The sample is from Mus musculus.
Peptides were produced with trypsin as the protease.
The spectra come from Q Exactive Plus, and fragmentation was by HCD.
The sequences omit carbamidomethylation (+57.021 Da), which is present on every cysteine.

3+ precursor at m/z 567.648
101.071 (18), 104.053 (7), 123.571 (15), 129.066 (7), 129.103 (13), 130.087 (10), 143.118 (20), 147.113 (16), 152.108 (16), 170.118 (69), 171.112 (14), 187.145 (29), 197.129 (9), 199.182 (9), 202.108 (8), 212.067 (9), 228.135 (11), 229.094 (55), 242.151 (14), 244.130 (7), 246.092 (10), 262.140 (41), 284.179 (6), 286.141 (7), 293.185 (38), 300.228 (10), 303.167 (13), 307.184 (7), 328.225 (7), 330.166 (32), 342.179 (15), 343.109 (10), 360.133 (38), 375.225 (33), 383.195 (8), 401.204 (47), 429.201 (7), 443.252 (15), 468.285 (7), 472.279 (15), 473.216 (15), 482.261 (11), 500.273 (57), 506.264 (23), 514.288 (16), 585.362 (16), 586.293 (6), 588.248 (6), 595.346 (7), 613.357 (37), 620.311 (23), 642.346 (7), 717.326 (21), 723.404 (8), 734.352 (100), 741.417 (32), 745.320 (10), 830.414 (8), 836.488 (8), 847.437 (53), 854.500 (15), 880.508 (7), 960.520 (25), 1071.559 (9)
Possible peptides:
1) VADK(+86.04)IQLINNMLDK (90%)
Modified residues: hydroxyisobutyrylation on K4
Elemental formula: C74H129N19O24S
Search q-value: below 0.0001
Protein match: Phosphoglycerate kinase 1 (Pgk1, P09411)
Organism: Mus musculus
Order taken from the database: V1-A2
Assignments: 147.113 -> y1; 262.140 -> y2; 375.225 -> y3; 506.264 -> y4; 620.311 -> y5; 734.352 -> y6; 847.437 -> y7; 960.520 -> y8; 171.112 -> b2; 286.141 -> b3; 500.273 -> b4; 613.357 -> b5; 307.184 -> b5^2; 741.417 -> b6; 854.500 -> b7; 129.103 -> y1-18; 130.087 -> y1-17; 244.130 -> y2-18; 717.326 -> y6-17; 830.414 -> y7-17; 1071.559 -> y9-17; 482.261 -> b4-18; 595.346 -> b5-18; 723.404 -> b6-18; 836.488 -> b7-18; 143.118 -> a2; 472.279 -> a4; 585.362 -> a5; 228.135 -> int(IN); 229.094 -> int(NN); 242.151 -> int(IQ); 246.092 -> int(NM); 300.228 -> int(K(+86.04)I-28); 328.225 -> int(K(+86.04)I); 330.166 -> int(DK(+86.04)); 342.179 -> int(INN); 360.133 -> int(NNM); 401.204 -> int(ADK(+86.04)); 443.252 -> int(DK(+86.04)I); 473.216 -> int(INNM); 514.288 -> int(ADK(+86.04)I); 101.071 -> imm(Q); 104.053 -> imm(M)